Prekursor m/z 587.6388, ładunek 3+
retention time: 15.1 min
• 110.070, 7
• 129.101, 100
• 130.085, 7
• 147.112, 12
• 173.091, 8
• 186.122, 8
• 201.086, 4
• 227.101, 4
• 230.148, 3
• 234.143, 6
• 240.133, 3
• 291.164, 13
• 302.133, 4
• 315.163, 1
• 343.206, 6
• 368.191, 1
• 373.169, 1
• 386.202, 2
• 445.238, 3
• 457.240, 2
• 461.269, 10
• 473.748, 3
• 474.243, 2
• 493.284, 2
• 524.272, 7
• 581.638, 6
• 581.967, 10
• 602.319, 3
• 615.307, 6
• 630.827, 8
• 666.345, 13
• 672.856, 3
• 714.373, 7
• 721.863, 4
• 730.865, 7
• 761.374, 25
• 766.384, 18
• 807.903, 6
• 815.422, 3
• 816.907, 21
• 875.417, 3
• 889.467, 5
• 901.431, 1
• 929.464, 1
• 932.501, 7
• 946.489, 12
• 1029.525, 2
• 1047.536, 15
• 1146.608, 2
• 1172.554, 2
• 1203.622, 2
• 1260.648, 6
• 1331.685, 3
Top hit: KTAEAGGVTGKGQDGIGSK
Estimated probability: 0.99
PTMs: none
Precursor error: -6.7 ppm
Matched intensity: 90%
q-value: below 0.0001
From protein: Poly [ADP-ribose] polymerase 1 (PARP1, P09874)
Measured neutral mass: 1759.895 Da
Fragment ions: 147.112 y1; 234.143 y2; 291.164 y3; 461.269 y5; 761.374 y8; 889.467 y9; 445.238 y9++; 946.489 y10; 473.748 y10++; 1047.536 y11; 524.272 y11++; 1146.608 y12; 1203.622 y13; 602.319 y13++; 1260.648 y14; 630.827 y14++; 1331.685 y15; 666.345 y15++; 730.865 y16++; 766.384 y17++; 816.907 y18++; 230.148 b2; 615.307 b7; 714.373 b8; 815.422 b9; 807.903 b18++; 129.101 y1-H2O; 130.085 y1-NH3; 929.464 y10-NH3; 1029.525 y11-H2O; 721.863 y16-H2O++; 581.638 precursor-H2O+++; 581.967 precursor-NH3+++; 173.091 TA internal; 186.122 GK internal; 201.086 AE internal; 302.133 TAE internal; 315.163 GGVT internal; 373.169 TAEA internal

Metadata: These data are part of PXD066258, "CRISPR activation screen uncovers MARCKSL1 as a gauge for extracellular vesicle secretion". Taxon: Homo sapiens. Proteolysis: trypsin. MS/MS fragmentation: HCD.